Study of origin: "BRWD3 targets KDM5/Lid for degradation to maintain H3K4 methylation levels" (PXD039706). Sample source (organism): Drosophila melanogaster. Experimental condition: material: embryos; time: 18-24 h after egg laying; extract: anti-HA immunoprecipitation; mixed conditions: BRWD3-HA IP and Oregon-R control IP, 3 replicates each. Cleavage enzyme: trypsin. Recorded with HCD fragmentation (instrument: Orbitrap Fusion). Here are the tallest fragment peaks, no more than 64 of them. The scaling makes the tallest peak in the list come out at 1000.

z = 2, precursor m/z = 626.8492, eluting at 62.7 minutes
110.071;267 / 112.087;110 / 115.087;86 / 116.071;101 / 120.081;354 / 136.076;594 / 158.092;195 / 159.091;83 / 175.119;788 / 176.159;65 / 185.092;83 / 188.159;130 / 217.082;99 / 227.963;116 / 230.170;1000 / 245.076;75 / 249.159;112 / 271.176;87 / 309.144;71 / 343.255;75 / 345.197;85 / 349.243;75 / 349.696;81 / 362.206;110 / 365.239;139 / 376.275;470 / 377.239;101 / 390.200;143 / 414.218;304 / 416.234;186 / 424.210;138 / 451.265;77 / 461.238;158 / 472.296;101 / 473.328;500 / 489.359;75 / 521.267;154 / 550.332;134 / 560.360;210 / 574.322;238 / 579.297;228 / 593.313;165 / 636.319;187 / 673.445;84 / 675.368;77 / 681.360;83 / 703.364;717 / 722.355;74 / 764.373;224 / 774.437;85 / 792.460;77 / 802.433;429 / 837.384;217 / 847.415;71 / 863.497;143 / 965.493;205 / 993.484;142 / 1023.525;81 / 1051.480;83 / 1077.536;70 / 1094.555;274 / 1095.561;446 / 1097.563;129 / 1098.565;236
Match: [TMT6plex]-C[Carbamidomethyl]AIEVYIR (prob. 99%)
Mods: a TMT 6/10/11-plex tag on the N-terminus and carbamidomethylation on C1; Molecular formula: C53[13C]4H94N13[15N]O15S; Monoisotopic mass: 1251.6848 Da; Bonds covered: 7 of 7; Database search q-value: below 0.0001; Source protein: N(Alpha)-acetyltransferase 15/16, isoform A (Naa15-16, Q9VWI2); Position in protein: 563-570; Protein's organism: Drosophila melanogaster; Observed mass: 1251.684 Da; Stretches of unproven order: none
Ions assigned: 175.119 (y1+) | 451.265 (y3+) | 550.332 (y4+) | 792.460 (y6+) | 863.497 (y7+) | 390.200 (b1+) | 461.238 (b2+) | 574.322 (b3+) | 703.364 (b4+) | 802.433 (b5+) | 965.493 (b6+) | 158.092 (y1-NH3+) | 271.176 (y2-NH3+) | 362.206 (a1+) | 675.368 (a4+) | 774.437 (a5+) | 112.087 (imm(R-NH3)) | 136.076 (imm(Y)) | 230.170 (intact tag)